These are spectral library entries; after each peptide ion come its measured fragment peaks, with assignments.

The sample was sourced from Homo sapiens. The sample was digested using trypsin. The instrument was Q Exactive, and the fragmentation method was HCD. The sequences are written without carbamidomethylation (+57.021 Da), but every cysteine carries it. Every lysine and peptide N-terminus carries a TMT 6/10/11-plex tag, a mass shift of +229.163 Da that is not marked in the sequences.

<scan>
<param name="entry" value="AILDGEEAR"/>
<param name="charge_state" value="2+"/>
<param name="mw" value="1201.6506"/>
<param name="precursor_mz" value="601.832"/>
<x>133.043 136.076 142.098 155.081 158.092 175.119 186.153 187.071 188.160 229.129 229.167 230.170 246.156 248.181 265.119 268.129 273.212 301.207 304.162 315.258 329.239 343.255 359.213 375.198 376.275 386.296 400.275 414.291 471.313 473.256 473.328 487.272 527.376 530.277 556.293 558.345 561.263 609.296 619.308 642.402 647.302 659.264 676.293 699.423 718.377 728.448 746.371 771.446 778.383 789.371 797.399 800.470 828.467 831.422 861.395 875.412 902.456 957.510 973.494 1024.526 1044.531 1045.525 1047.536 1048.538</x>
<RelativeIntensity>0.05 0.11 0.07 0.05 0.16 0.38 0.06 0.05 0.06 0.09 0.05 1.00 0.52 0.23 0.05 0.05 0.18 0.37 0.07 0.05 0.05 0.07 0.06 0.12 0.21 0.10 0.06 0.25 0.10 0.05 0.06 0.12 0.13 0.31 0.07 0.24 0.68 0.05 0.10 0.45 0.24 0.05 0.05 0.14 0.05 0.05 0.05 0.06 0.06 0.11 0.19 0.10 0.26 0.06 0.05 0.11 0.08 0.17 0.08 0.06 0.09 0.25 0.20 0.23</RelativeIntensity>
<label>"" "" "" "" "y1-NH3" "y1" "" "internal GE" "" "y2-NH3" "" "whole tag" "y2" "" "" "" "a1" "b1" "" "" "" "" "" "y3" "" "a2" "" "b2" "" "" "" "" "b3" "" "" "" "y5" "" "" "b4" "" "y6-NH3" "y6" "b5" "" "" "" "" "" "y7" "" "a6" "b6" "" "" "" "y8" "b7" "" "" "" "" "" ""</label>
</scan>
Probability correct: 99%